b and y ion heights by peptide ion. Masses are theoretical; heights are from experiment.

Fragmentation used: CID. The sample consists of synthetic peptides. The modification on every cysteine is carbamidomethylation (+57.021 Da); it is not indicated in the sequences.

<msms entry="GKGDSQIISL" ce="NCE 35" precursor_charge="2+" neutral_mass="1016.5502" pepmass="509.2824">
<mz>799.431 219.134 443.735 686.347 886.463 332.218 480.772 445.302 400.219 573.361 358.172 660.393 832.441 186.124 343.677 775.420</mz>
<I>100 52 27 26 15 14 13 11 10 8 4 3 3 2 1 1</I>
<annotation>"b(8)" "y(2)" "b(9)++" "b(7)" "b(9)" "y(3)" "y(9)++" "y(4)" "b(8)++" "y(5)" "b(4)" "y(6)" "y(8)" "b(2)" "b(7)++" "y(7)"</annotation>
</msms>

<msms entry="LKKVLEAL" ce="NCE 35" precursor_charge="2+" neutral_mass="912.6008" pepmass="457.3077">
<mz>672.429 391.760 400.766 711.476 782.513 203.139 582.434 242.186 469.350 800.524 356.242 445.266 370.281 332.182 132.102 544.334 291.721</mz>
<I>100 68 50 39 28 26 24 23 15 14 11 10 8 7 6 6 3</I>
<annotation>"y(6)" "b(7)++" "y(7)++" "b(6)" "b(7)" "y(2)" "b(5)" "b(2)" "b(4)" "y(7)" "b(6)++" "y(4)" "b(3)" "y(3)" "y(1)" "y(5)" "b(5)++"</annotation>
</msms>

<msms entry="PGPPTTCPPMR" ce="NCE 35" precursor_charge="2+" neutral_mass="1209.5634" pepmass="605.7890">
<mz>528.752 959.444 557.263 500.265 480.225 711.313 551.282 660.296 761.343 862.391 1036.459 1056.496 1113.518</mz>
<I>100 10 7 6 5 3 2 2 2 2 2 1 1</I>
<annotation>"y(9)++" "y(8)" "y(10)++" "y(4)" "y(8)++" "b(7)" "b(6)" "y(5)" "y(6)" "y(7)" "b(10)" "y(9)" "y(10)"</annotation>
</msms>

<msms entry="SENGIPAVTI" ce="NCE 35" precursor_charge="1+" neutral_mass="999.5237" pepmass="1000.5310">
<mz>500.308 768.389 869.436 501.230 670.413 669.320 784.456 598.283 613.392</mz>
<I>100 47 30 9 7 6 4 2 2</I>
<annotation>"y(5)" "b(8)" "b(9)" "b(5)" "y(7)" "b(7)" "y(8)" "b(6)" "y(6)"</annotation>
</msms>

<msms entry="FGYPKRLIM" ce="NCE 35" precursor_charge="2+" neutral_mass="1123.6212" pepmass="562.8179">
<mz>757.475 488.292 460.773 379.241 489.284 368.160 532.328 660.423 205.097 431.750 975.577 465.213 862.493 749.409 920.539 263.142 375.208 977.560 330.715 376.226</mz>
<I>100 50 41 29 26 12 10 8 7 7 6 5 5 4 4 3 3 2 1 1</I>
<annotation>"y(6)" "b(8)++" "y(7)++" "y(6)++" "y(8)++" "b(3)" "y(4)" "y(5)" "b(2)" "b(7)++" "b(8)" "b(4)" "b(7)" "b(6)" "y(7)" "y(2)" "b(6)++" "y(8)" "y(5)++" "y(3)"</annotation>
</msms>

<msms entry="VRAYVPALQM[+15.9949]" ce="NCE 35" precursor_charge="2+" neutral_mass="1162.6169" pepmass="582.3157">
<mz>575.286 589.346 870.520 998.578 757.436 294.112 490.277 407.196 499.793 435.763 674.354 166.053 256.177 478.233 686.398 908.455 295.176</mz>
<I>100 95 33 25 17 13 12 11 7 5 5 2 2 2 2 2 1</I>
<annotation>"y(5)" "b(5)" "b(8)" "b(9)" "b(7)" "y(2)" "b(4)" "y(3)" "b(9)++" "b(8)++" "y(6)" "y(1)" "b(2)" "y(4)" "b(6)" "y(8)" "b(5)++"</annotation>
</msms>

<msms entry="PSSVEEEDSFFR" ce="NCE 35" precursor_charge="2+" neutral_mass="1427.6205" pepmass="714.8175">
<mz>1058.443 929.400 556.288 800.357 1244.543 671.315 873.347 1157.511 1331.575 500.235 469.256 629.278 322.187 371.193 758.320 272.124 1254.516 666.291 960.379 579.259 622.775 1107.448 465.204 529.725</mz>
<I>100 82 53 52 50 43 30 22 21 16 12 12 9 8 8 6 4 3 3 2 2 2 1 1</I>
<annotation>"y(8)" "y(7)" "y(4)" "y(6)" "y(10)" "y(5)" "b(8)" "y(9)" "y(11)" "b(5)" "y(3)" "b(6)" "y(2)" "b(4)" "b(7)" "b(3)" "b(11)" "y(11)++" "b(9)" "y(9)++" "y(10)++" "b(10)" "y(7)++" "y(8)++"</annotation>
</msms>

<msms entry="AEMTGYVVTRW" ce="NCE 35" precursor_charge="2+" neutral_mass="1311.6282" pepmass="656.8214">
<mz>1108.546 554.776 561.314 462.246 556.781 880.468 752.328 851.397 205.097 361.198 823.446 981.515 952.444 490.197 1112.556 433.175 332.127 621.303 201.087 491.261 440.737 660.383</mz>
<I>100 81 47 39 30 26 25 23 20 18 18 18 10 9 9 8 5 5 4 3 2 1</I>
<annotation>"b(10)" "b(10)++" "y(4)" "y(3)" "y(9)++" "y(7)" "b(7)" "b(8)" "y(1)" "y(2)" "y(6)" "y(8)" "b(9)" "b(5)" "y(9)" "b(4)" "b(3)" "y(10)++" "b(2)" "y(8)++" "y(7)++" "y(5)"</annotation>
</msms>

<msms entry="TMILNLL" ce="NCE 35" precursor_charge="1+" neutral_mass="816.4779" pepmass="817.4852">
<mz>686.391 573.307 585.397 472.313 459.264 346.180 359.229</mz>
<I>100 22 13 7 6 5 3</I>
<annotation>"b(6)" "b(5)" "y(5)" "y(4)" "b(4)" "b(3)" "y(3)"</annotation>
</msms>

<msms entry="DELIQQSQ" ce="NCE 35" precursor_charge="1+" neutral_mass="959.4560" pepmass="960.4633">
<mz>814.394 727.362 490.226 471.245 358.161 603.310 599.304 362.167 716.394 845.436</mz>
<I>100 79 53 29 23 20 19 14 12 2</I>
<annotation>"b(7)" "b(6)" "y(4)" "b(4)" "b(3)" "y(5)" "b(5)" "y(3)" "y(6)" "y(7)"</annotation>
</msms>

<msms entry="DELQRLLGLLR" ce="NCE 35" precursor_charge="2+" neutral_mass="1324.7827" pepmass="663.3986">
<mz>605.885 541.364 684.477 458.309 1151.678 571.393 1038.594 642.321 868.489 925.510 245.077 288.203 484.822 519.801 755.405 840.578</mz>
<I>100 16 7 6 6 5 5 4 3 2 1 1 1 1 1 1</I>
<annotation>"y(10)++" "y(9)++" "y(6)" "y(4)" "b(10)" "y(5)" "b(9)" "b(5)" "b(7)" "b(8)" "b(2)" "y(2)" "y(8)++" "b(9)++" "b(6)" "y(7)"</annotation>
</msms>

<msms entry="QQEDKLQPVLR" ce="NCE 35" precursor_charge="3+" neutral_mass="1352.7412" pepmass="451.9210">
<mz>484.324 427.285 549.319 242.666 612.383 725.467 363.237 371.690 613.349 853.562 288.203 387.271 435.719</mz>
<I>100 57 29 25 14 14 11 7 7 7 4 4 4</I>
<annotation>"y(4)" "y(7)++" "y(9)++" "y(4)++" "y(5)" "y(6)" "y(6)++" "b(6)++" "y(10)++" "y(7)" "y(2)" "y(3)" "b(7)++"</annotation>
</msms>

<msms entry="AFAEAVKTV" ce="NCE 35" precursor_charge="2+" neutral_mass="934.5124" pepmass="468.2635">
<mz>717.414 219.134 589.298 347.229 446.297 517.334 818.441 646.377 419.193 490.230 290.150 409.724 359.211 432.745</mz>
<I>100 65 50 37 32 31 30 29 19 17 16 15 13 5</I>
<annotation>"y(7)" "y(2)" "b(6)" "y(3)" "y(4)" "y(5)" "b(8)" "y(6)" "b(4)" "b(5)" "b(3)" "b(8)++" "y(7)++" "y(8)++"</annotation>
</msms>